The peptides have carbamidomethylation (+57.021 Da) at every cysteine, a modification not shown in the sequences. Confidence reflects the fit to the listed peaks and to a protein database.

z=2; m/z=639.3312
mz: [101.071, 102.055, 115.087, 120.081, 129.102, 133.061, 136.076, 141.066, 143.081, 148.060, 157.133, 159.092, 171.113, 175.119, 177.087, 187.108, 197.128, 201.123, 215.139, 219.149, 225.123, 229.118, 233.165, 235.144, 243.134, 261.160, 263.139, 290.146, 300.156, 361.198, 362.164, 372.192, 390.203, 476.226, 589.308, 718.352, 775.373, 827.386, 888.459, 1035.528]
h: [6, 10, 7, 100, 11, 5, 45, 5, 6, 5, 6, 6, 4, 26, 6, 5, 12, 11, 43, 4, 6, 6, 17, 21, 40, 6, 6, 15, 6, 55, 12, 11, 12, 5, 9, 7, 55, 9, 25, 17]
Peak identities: a1 102.055, imm F 120.081, imm W 159.092, internal LG 171.113, y1 175.119, internal ID-28 201.123, a2 215.139, b2-18 225.123, internal ID 229.118, internal LF-28 233.165, b2 243.134, internal LF 261.160, internal LGE 300.156, y2 361.198, b3-18 372.192, b3 390.203, y3 476.226, y4 589.308, y5 718.352, y6 775.373, y7 888.459, y8 1035.528
Top hit: ELFLGEIDWR
Confidence in the match: 0.99
Formula: C60H88N14O17
Calculated monoisotopic mass: 1276.6452 Da
Precursor mass error: +2.1 ppm
Matched intensity: 72%
Cleavages seen: 8 of 9
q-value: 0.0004
Observed mass: 1276.648 Da
Order taken from the database: E1-L2

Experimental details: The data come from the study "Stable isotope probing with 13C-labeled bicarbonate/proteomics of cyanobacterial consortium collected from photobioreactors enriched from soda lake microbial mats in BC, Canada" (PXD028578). In terms of species, the sample is from Phormidium sp. OSCR. Conditions of this sample: material: cell pellet; treatment: 13C-bicarbonate (2% 13C); setting: stirred photobioreactor, 16:8 h light:dark. Digested with trypsin. Data were collected with HCD fragmentation on Q Exactive.